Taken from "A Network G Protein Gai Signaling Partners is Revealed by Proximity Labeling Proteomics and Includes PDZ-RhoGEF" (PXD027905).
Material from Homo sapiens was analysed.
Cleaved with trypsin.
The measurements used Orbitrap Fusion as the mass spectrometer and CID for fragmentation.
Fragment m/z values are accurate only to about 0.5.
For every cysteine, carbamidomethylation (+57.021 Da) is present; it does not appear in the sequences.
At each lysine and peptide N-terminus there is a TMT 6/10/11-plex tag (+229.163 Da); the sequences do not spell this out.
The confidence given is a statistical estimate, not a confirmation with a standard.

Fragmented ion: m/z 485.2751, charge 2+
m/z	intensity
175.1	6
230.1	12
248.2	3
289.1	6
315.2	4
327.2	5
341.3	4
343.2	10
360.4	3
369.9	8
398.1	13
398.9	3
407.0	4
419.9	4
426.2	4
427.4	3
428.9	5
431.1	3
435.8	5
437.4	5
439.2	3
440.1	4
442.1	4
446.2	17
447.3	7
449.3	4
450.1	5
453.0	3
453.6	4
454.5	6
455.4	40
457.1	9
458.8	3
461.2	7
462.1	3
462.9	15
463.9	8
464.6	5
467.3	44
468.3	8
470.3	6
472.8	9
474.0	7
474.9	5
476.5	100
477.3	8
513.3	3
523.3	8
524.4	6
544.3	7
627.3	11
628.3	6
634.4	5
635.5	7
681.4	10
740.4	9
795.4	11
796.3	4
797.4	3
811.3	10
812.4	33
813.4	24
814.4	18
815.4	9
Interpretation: LNSHGGR - 0.98
Mods: only the fixed ones | Elemental formula: C37[13C]4H69N14[15N]O12 | Theoretical neutral mass: 968.5355 Da | Precursor mass error: +0.2 ppm | Explained intensity: 30% | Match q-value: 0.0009 | Species: Homo sapiens | Residues whose order the peaks leave open: none
Ions assigned: precursor-H2O++ = 476.5; b6+ = 795.4; y6+ = 627.3; b4+ = 681.4; b1+ = 343.2; b2+ = 457.1; b3+ = 544.3; y3+ = 289.1; y1+ = 175.1; y4+ = 426.2; b6+ M+1 = 796.3; a1+ = 315.2; y5+ = 513.3; b2-H2O+ = 439.2